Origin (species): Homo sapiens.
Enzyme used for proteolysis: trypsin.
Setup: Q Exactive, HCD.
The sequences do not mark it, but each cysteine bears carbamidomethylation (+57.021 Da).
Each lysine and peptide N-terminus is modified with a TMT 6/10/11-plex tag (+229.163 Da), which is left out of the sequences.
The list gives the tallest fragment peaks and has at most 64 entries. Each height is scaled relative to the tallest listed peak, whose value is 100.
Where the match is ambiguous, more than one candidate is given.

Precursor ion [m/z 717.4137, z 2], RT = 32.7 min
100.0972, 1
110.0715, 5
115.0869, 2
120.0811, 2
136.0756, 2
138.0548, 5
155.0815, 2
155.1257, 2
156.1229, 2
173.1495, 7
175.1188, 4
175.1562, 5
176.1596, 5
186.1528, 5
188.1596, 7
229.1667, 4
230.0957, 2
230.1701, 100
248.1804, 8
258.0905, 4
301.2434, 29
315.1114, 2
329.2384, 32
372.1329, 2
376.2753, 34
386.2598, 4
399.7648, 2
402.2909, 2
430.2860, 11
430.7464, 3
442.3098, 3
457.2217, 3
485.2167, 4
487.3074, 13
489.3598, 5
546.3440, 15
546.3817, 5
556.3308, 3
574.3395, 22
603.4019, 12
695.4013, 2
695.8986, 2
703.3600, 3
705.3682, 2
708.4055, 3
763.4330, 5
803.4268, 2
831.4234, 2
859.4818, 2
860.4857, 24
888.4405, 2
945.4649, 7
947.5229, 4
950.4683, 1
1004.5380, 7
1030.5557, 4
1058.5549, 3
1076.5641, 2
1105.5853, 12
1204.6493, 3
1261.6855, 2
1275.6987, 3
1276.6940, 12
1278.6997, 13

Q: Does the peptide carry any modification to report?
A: None to report.

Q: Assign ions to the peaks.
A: [(230.0957, "int(PC-CO)"), (230.1701, "intact tag"), (258.0905, "int(PC)"), (301.2434, "a1"), (315.1114, "int(PCG)"), (329.2384, "b1"), (372.1329, "int(PCGG)"), (376.2753, "y1"), (402.2909, "a2"), (430.2860, "b2"), (430.7464, "y6 2+"), (485.2167, "int(PCGGI)"), (487.3074, "b3"), (489.3598, "y2"), (546.3440, "a4"), (546.3817, "y3"), (556.3308, "b4-H2O"), (574.3395, "b4"), (603.4019, "y4"), (708.4055, "precursor-H2O 2+"), (763.4330, "y5"), (803.4268, "a6"), (831.4234, "b6"), (860.4857, "y6"), (888.4405, "b7"), (945.4649, "b8"), (947.5229, "y7"), (1004.5380, "y8"), (1030.5557, "a9"), (1058.5549, "b9"), (1105.5853, "y9")]

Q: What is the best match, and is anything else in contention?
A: VTGSPCGGIK (confidence 99%)